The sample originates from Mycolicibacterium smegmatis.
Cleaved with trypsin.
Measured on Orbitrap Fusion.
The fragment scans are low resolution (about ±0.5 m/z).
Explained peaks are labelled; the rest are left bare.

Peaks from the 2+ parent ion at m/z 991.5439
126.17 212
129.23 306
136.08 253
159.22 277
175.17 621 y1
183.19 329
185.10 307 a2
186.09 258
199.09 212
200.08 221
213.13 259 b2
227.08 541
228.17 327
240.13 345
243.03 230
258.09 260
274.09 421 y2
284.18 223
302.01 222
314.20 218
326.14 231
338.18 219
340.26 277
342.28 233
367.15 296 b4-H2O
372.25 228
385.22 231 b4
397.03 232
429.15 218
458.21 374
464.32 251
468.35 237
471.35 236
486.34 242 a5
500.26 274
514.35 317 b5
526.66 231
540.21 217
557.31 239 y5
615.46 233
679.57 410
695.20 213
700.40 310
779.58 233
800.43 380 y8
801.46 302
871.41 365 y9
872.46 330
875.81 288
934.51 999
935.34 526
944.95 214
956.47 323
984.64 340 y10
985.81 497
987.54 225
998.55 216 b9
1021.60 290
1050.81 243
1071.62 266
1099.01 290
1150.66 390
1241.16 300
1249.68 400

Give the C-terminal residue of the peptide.
Arginine, written R.

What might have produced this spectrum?
LVDGELEELLAGADIAVVR
Match confidence: confident

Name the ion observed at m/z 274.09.
The ion at m/z 274.09 is y2, corresponding to the last 2 residues (VR), charge 1+.

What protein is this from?
Cobaltochelatase, CobN subunit (cobN, A0QZ17), residues 42 to 60.

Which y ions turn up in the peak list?
y1, y2, y5, y8, y9 and y10.